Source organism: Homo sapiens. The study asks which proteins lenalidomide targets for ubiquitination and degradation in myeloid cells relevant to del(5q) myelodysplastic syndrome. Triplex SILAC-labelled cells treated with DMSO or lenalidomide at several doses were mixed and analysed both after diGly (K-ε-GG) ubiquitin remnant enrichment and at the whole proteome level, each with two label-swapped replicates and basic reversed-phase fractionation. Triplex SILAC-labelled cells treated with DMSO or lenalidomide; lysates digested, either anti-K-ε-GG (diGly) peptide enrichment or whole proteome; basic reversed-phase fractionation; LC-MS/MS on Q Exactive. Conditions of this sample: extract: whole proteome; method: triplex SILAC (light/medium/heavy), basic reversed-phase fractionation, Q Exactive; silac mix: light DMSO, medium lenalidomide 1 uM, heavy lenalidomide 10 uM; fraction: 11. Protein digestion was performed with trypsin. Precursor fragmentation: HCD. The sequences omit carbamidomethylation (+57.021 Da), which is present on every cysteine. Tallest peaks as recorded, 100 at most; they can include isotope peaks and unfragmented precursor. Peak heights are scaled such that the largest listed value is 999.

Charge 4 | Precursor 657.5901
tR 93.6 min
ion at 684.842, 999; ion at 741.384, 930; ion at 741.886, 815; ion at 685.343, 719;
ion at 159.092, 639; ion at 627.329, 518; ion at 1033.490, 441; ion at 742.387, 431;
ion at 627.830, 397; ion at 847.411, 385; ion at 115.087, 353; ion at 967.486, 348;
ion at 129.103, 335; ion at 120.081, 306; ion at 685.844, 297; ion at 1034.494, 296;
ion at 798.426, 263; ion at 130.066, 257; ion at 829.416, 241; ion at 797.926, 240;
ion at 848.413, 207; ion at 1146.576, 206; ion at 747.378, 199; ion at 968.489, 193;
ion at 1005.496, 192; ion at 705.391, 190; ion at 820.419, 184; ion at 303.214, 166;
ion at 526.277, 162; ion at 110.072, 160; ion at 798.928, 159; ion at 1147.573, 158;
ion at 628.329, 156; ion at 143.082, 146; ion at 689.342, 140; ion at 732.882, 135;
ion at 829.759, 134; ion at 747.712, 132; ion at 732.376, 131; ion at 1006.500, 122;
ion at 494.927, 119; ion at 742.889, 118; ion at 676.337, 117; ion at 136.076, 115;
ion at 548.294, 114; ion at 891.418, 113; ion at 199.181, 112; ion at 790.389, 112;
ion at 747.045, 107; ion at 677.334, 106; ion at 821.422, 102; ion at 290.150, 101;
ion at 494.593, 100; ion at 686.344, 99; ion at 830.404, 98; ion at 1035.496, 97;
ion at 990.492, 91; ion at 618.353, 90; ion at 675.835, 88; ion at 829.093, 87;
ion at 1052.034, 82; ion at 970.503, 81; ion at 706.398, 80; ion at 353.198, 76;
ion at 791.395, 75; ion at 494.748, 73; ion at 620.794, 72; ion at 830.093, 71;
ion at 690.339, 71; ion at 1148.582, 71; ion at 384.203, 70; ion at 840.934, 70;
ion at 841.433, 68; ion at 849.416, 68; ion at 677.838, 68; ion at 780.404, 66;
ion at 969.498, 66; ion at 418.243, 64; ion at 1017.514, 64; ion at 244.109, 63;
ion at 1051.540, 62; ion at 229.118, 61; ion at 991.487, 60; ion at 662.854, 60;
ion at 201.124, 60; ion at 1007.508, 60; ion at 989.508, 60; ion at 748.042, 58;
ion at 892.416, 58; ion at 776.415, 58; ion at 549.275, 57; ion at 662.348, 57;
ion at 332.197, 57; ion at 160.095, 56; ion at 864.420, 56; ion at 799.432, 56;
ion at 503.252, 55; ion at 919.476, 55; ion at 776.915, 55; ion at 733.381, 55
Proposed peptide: (+43.01)-VFVHYTGWLLDGTKFDSSLDRK
Confidence: firm
PTMs: carbamylation on the N-terminus
Matched intensity: 84%
Cleavages seen: 18 of 21
Source protein: Peptidyl-prolyl cis-trans isomerase FKBP4 (FKBP4, Q02790)
Protein positions: 53-74
Protein's organism: Homo sapiens
Order taken from the database: G12-T13, S18-L19, R21-K22
Ion assignments:
303.214,y2
418.243,y3
618.353,y5
705.391,y6
353.198,y6(2+)
820.419,y7
967.486,y8
548.294,y9(2+)
627.329,y11(2+)
684.842,y12(2+)
741.384,y13(2+)
494.593,y13(3+)
797.926,y14(2+)
919.476,y16(2+)
1051.540,y18(2+)
747.045,y19(3+)
829.093,y21(3+)
143.082,b1
290.150,b2
526.277,b4
689.342,b5
790.389,b6
847.411,b7
1033.490,b8
1146.576,b9
1005.496,b17(2+)
129.103,y1-18
675.835,y12-18(2+)
732.376,y13-18(2+)
115.087,a1
201.124,int SL
229.118,int LD
244.109,int GW
384.203,int FVH
110.072,imm(H)
120.081,imm(F)
136.076,imm(Y)
159.092,imm(W)
160.095,imm(W) M+1
494.927,y13(3+) M+1
627.830,y11(2+) M+1
628.329,y11(2+) M+2
676.337,y12-18(2+) M+1
685.343,y12(2+) M+1
685.844,y12(2+) M+2
686.344,y12(2+) M+3
706.398,y6 M+1
732.882,y13-18(2+) M+1
733.381,y13-18(2+) M+2
741.886,y13(2+) M+1
742.387,y13(2+) M+2
742.889,y13(2+) M+3
747.378,y19(3+) M+1
747.712,y19(3+) M+2
748.042,y19(3+) M+3
791.395,b6 M+1
798.426,y14(2+) M+1
798.928,y14(2+) M+2
799.432,y14(2+) M+3
821.422,y7 M+1
848.413,b7 M+1
849.416,b7 M+2
968.489,y8 M+1
969.498,y8 M+2
1034.494,b8 M+1
1035.496,b8 M+2
1052.034,y18(2+) M+1
1147.573,b9 M+1
1148.582,b9 M+2